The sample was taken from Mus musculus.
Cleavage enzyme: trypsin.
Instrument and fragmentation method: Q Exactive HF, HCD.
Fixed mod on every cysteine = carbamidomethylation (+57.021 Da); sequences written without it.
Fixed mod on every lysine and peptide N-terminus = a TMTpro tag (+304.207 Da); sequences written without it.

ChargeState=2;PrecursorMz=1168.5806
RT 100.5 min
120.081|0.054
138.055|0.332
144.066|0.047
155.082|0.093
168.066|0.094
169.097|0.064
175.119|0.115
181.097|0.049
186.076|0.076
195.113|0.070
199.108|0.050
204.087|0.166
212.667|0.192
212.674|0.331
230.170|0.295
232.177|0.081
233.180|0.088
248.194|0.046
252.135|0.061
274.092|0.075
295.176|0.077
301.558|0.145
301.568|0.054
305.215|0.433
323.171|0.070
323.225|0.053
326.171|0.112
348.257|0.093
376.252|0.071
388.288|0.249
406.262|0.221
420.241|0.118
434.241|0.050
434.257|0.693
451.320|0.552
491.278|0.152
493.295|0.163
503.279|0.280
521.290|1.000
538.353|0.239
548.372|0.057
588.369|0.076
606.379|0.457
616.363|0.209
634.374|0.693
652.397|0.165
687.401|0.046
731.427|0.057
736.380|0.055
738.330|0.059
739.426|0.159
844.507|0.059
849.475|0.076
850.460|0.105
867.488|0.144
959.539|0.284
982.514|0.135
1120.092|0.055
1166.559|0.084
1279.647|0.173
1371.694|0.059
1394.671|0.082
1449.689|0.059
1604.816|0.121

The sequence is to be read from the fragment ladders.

Precursor m/z 1168.5806, charge 2+, neutral mass 2335.147 Da.

y series, read from the C-terminus, beginning at water plus a proton (19.018):
y1 451.320: +432.302 = K(+304.21)
y2 538.353: +87.033 = S
y3 652.397: +114.044 = N
y4 739.426: +87.029 = S
y5 867.488: +128.062 = Q
y6 982.514: +115.026 = D
End of the y ladder to MH+: 1353.64 = unidentified residues

Start at 1.007 (a proton) and follow the b series from the N-terminus:
b1 434.257: +433.250 = E with the terminal +304.21
b2 521.290: +87.033 = S
b3 634.374: +113.084 = L/I
b4 731.427: +97.053 = P
b5 844.507: +113.080 = L/I
b6 959.539: +115.032 = D

Across the two ladders, b 959.539 to the complement of y 982.514: 395.11 = unidentified residues

So far the sequence reads ESLPLD<gap 395.11>DQSNSK, with masses in place of the unread parts. Any L could be I.

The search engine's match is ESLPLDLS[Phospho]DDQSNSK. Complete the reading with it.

The gap of 395.11 is LS[Phospho]D, calculated 395.109.
Peptide mass: 2335.144 Da (calculated).

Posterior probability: 99%
Interpreted peaks: 305.215 (whole tag); 326.171 (int(PLD)); 406.262 (a(1)); 434.257 (b(1)); 451.320 (y(1)); 493.295 (a(2)); 503.279 (b(2)-H2O); 521.290 (b(2)); 538.353 (y(2)); 606.379 (a(3)); 616.363 (b(3)-H2O); 634.374 (b(3)); 652.397 (y(3)); 731.427 (b(4)); 739.426 (y(4)); 844.507 (b(5)); 849.475 (y(5)-H2O); 850.460 (y(5)-NH3); 867.488 (y(5)); 959.539 (b(6)); 982.514 (y(6)); 1166.559 (y(8)-H3PO4); 1279.647 (y(9)-H3PO4); 1371.694 (b(10)-H3PO4); 1394.671 (y(10)-H3PO4); 1604.816 (y(12)-H3PO4)